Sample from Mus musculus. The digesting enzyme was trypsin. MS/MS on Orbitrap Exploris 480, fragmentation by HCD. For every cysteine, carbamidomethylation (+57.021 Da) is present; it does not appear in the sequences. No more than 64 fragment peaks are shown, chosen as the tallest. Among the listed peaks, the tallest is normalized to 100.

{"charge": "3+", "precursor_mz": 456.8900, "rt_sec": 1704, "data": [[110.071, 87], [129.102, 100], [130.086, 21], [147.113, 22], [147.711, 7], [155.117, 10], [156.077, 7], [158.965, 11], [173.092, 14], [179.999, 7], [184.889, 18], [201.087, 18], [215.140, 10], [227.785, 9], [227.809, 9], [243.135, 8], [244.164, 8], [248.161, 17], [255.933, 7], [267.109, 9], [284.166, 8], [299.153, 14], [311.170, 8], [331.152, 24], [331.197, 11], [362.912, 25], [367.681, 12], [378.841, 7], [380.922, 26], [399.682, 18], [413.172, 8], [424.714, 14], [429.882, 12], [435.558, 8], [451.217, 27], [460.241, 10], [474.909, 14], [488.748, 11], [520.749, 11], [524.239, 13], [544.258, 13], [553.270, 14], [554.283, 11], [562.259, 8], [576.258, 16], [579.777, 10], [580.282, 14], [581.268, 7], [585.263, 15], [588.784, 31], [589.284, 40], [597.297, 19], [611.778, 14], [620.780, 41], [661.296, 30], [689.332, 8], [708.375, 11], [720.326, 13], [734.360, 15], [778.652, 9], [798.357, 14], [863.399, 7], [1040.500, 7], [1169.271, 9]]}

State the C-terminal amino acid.
K, that is, lysine.

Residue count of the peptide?
The peptide is 11 residues long.

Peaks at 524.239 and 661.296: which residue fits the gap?
The spacing comes out at 137.057. That corresponds to histidine (H), residue mass 137.059.

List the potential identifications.
1. KAEIEHHEM[Oxidation]TK (99%)

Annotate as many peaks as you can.
110.071 H immonium, 129.102 y1-H2O, 130.086 y1-NH3, 147.113 y1, 248.161 y2, 299.153 y5-CH4SO 2+, 311.170 b3-H2O, 331.152 y5 2+, 331.197 y3-CH4SO, 367.681 y6-CH4SO 2+, 399.682 y6 2+, 435.558 prec-CH4SO 3+, 451.217 prec-NH3 3+, 460.241 y4-CH4SO, 488.748 y8-CH4SO 2+, 520.749 y8 2+, 524.239 y4, 553.270 y9-CH4SO 2+, 554.283 b5-NH3, 576.258 y9-H2O 2+, 585.263 y9 2+, 588.784 y10-CH4SO 2+, 589.284 y10-CH4SO 2+ iso1, 597.297 y5-CH4SO, 611.778 b10 2+, 620.780 y10 2+, 661.296 y5, 708.375 b6, 734.360 y6-CH4SO, 798.357 y6, 863.399 y7-CH4SO, 1040.500 y8